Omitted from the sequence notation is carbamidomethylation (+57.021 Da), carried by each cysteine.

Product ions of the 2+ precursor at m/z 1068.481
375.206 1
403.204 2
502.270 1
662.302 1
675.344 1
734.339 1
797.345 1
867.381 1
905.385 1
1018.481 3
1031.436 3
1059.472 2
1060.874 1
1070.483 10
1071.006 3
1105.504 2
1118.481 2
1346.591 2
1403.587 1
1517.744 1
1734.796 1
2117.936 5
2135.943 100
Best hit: MSAIVCAGDLSYADSEQYR - 0.90
Modified residues: only the fixed ones; Elemental formula: C89H138N24O33S2; Calculated monoisotopic mass: 2134.9300 Da; Bonds covered: 9 of 18; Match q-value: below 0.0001
Matched peaks: [(375.206, "a(4)"), (403.204, "b(4)"), (502.270, "b(5)"), (662.302, "b(6)"), (797.345, "y(6)"), (867.381, "y(15)^2"), (905.385, "b(9)"), (1018.481, "b(10)"), (1031.436, "y(8)"), (1059.472, "parent-18^2"), (1105.504, "b(11)"), (1118.481, "y(9)"), (1346.591, "y(11)"), (1403.587, "y(12)"), (2135.943, "parent")]

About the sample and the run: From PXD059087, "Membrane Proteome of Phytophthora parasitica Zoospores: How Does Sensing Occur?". Species: Phytophthora nicotianae. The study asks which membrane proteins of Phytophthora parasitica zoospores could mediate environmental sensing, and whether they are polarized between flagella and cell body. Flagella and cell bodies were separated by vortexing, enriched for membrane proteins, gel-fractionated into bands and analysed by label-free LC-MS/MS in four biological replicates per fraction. Proteins were digested with trypsin. What were the spectra measured on? timsTOF Pro.